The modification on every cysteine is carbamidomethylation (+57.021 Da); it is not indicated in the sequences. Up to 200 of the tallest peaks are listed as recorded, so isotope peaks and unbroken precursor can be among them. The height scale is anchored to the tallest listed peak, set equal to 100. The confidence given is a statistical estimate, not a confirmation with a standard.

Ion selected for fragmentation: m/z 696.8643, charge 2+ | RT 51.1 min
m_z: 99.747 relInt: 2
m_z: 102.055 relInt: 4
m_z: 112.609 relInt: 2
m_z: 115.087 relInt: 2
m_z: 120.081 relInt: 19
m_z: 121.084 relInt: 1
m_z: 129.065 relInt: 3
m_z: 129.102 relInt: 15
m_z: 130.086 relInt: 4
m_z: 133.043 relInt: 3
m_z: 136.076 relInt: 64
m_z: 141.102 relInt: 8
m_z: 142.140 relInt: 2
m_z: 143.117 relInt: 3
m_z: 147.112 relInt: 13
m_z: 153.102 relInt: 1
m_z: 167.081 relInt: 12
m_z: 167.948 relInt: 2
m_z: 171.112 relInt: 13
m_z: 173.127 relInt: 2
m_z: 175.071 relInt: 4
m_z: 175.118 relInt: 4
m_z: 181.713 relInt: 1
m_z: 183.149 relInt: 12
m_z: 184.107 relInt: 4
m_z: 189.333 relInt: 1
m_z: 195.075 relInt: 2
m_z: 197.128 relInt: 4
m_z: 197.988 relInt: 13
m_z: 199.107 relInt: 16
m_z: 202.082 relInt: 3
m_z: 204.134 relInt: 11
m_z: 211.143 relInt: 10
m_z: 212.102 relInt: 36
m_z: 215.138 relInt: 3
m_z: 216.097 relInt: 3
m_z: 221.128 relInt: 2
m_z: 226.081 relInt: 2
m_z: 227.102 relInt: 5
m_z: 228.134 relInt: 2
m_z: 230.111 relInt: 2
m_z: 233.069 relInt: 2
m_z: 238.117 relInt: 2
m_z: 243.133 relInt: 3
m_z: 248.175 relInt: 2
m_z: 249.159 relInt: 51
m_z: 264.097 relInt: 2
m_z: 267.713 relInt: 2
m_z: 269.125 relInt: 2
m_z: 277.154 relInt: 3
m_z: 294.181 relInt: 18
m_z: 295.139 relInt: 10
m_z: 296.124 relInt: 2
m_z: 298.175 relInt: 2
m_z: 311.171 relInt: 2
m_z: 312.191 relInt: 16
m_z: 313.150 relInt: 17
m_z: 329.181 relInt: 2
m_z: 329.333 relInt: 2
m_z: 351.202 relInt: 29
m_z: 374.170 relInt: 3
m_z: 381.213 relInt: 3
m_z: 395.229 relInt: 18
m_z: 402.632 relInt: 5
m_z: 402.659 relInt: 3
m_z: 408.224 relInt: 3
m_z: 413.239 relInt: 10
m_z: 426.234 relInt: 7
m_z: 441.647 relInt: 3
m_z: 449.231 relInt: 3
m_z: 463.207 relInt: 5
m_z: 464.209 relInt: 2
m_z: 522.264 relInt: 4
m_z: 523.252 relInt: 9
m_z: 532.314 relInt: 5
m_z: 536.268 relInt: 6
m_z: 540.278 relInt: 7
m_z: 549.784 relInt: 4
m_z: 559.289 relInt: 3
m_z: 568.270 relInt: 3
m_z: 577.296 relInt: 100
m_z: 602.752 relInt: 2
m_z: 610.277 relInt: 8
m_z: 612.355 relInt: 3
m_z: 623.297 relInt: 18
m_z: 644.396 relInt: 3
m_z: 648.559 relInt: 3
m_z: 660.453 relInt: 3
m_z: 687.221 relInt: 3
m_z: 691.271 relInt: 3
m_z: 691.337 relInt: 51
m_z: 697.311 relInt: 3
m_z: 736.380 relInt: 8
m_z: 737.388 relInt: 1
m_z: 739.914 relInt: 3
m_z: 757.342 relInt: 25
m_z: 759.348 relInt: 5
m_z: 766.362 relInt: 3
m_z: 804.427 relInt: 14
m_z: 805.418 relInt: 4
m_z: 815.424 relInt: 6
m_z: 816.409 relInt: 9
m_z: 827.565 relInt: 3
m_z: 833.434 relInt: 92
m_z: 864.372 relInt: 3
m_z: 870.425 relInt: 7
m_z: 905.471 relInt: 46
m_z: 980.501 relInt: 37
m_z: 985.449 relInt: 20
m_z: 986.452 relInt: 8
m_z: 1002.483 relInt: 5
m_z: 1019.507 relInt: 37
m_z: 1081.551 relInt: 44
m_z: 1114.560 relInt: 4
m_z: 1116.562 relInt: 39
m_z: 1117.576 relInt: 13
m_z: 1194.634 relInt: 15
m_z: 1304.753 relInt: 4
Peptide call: YLPNTLNPEFGK (confidence 0.90)
Modifications: none
Theoretical neutral mass: 1391.7085 Da
Precursor error: +4.0 ppm
Matched intensity: 51%
Bond coverage: 9 of 11
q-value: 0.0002
Measured neutral mass: 1391.714 Da
Order not fixed by the main ion series: Y1-L2, P8-E9
Assignments:
102.06: immonium E
120.08: immonium F
121.08: immonium F M+1
129.10: y1-H2O
130.09: y1-NH3
136.08: immonium Y
147.11: y1
183.15: LP-CO internal
184.11: PN-CO internal
197.13: TL-H2O internal
204.13: y2
211.14: LP internal
212.10: PN internal
215.14: TL internal
216.10: NT internal
227.10: PE internal
228.13: LN internal
249.16: a2
277.15: b2
295.14: PNT-H2O internal
311.17: NTL-H2O internal
313.15: PNT internal
329.18: NTL internal
351.20: y3
374.17: PEF internal
426.23: LPNT internal
540.28: PNTLN internal
549.78: y10-H2O²⁺
559.29: y5-H2O
577.30: y5
691.34: y6
804.43: y7
905.47: y8
1002.48: y9-NH3
1019.51: y9
1116.56: y10
Looks chimeric with: TPLTFPLSSSNTK/2 at m/z 696.87, with b2 199.11, b3 312.19, b4 413.24, y4 449.23, y5 536.27, y6 623.30, y7 736.38, y8 833.43, y9 980.50, y10 1081.55, y11 1194.63

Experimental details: The analysed material came from Schistosoma mansoni. The sample: material: esophageal fragment of adult worm; time: adult, 45 days after mouse infection. Digest: trypsin. The instrument in this experiment was Q Exactive HF.